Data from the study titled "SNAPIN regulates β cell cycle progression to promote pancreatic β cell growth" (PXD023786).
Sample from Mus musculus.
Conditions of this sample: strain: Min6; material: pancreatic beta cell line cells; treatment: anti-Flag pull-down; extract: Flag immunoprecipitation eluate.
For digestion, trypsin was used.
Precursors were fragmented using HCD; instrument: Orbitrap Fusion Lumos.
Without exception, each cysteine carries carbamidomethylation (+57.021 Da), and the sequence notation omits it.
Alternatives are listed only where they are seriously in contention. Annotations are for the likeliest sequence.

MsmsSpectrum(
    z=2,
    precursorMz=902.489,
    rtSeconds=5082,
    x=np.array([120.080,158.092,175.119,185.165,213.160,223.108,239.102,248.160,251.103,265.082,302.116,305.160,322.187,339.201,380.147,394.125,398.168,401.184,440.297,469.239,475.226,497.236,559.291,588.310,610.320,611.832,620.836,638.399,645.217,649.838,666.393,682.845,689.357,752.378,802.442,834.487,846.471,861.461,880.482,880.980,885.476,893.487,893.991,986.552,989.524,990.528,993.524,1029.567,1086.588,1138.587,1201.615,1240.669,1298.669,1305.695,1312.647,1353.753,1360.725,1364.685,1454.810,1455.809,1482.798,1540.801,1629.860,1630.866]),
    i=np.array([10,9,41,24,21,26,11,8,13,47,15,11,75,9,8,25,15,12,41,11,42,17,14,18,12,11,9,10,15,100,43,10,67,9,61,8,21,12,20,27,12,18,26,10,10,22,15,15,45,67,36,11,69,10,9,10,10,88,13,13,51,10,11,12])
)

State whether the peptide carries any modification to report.
Negative.

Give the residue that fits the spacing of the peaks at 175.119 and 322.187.
The match is phenylalanine (F): gap 147.068, residue mass 147.068.

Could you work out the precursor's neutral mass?
1802.963 Da, which is the difference m/z − 1.00728 multiplied by 2.

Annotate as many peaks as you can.
175.12 [y1], 322.19 [y2], 1138.59 [y10], 1364.69 [y12], 682.85 [y12++], 213.16 [b2], 440.30 [b4], 666.39 [b6], 834.49 [b8], 1240.67 [b12], 620.84 [b12++], 1353.75 [b13], 1482.80 [b14], 1629.86 [b15], 158.09 [y1-NH3], 305.16 [y2-NH3], 752.38 [y13-NH3++], 611.83 [b12-H2O++], 185.17 [a2], 638.40 [a6], 1454.81 [a14], 893.49 [precursor-H2O++], 120.08 [F immonium], 893.99 [precursor-H2O++ M+1], 1455.81 [a14 M+1], 1630.87 [b15 M+1]

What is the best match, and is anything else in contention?
LVARPEPATGFTLEFR [high, 99%]